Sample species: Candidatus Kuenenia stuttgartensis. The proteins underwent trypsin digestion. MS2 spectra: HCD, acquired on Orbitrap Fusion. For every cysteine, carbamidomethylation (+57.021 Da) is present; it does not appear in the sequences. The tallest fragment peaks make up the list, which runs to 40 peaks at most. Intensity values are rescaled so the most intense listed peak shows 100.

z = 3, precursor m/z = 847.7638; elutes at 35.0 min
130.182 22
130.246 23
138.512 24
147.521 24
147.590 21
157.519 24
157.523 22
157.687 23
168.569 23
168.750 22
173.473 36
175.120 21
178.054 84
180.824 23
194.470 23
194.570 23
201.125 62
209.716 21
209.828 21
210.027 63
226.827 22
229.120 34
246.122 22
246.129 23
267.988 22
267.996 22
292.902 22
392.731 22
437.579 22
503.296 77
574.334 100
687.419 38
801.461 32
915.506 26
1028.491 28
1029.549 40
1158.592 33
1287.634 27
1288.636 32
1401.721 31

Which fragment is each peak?
y6 = 574.334; y5 = 503.296; a2 = 201.125; y10 = 1029.549; y7 = 687.419; b2 = 229.120; y11 = 1158.592; y12 isotope = 1288.636; y8 = 801.461; b9 = 1028.491; y12 = 1287.634; y9 = 915.506; y1 = 175.120

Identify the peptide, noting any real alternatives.
DLTENDIQVILEENNNLAGSALR
Confidence: confident, 99%

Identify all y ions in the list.
y1, y5, y6, y7, y8, y9, y10, y11 and y12.